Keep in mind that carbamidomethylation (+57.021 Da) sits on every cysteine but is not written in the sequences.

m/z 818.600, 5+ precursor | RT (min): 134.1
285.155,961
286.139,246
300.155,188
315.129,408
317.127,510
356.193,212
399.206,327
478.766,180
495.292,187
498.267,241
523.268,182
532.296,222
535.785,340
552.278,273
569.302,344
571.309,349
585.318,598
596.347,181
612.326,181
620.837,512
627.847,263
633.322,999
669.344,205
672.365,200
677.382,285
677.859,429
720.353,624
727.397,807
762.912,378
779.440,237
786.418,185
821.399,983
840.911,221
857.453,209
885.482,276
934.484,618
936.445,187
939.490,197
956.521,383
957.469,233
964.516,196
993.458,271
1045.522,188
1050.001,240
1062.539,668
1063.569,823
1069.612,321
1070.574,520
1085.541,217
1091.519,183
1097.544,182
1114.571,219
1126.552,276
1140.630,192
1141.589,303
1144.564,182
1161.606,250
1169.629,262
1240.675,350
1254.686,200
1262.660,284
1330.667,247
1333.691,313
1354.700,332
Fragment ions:
ion	m/z
y5+	633.322
y7+	821.399
y9+	1062.539
y6+	720.353
y8+	934.484
b3+	317.127
int. AQD	315.129
y3+	399.206
y12+	1333.691
y11+	1262.660
y10+	1161.606
y23++	1330.667
int. DVA	286.139
y9-NH3+	1045.522
y20++	1144.564
y9-NH3++	523.268
Top hit: MNAQDVAAYLQSHPQFFEDHAELLATVQLTSPHSHR (confidence 90%)
Modifications: none
Elemental formula: C180H270N52O56S
Matched intensity: 32%
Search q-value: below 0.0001
Protein match: DUF484 family protein (Rmet_0056, Q1LSD4)
Protein positions: 1-36
Taxon: Cupriavidus metallidurans
Precursor neutral mass: 4087.964 Da

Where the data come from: The analysed material came from Cupriavidus metallidurans CH34. Recorded for this sample: medium: Tris-buffered mineral salt medium with sodium gluconate. Digested with trypsin. MS instrument: Orbitrap Exploris 480 | fragmentation: HCD.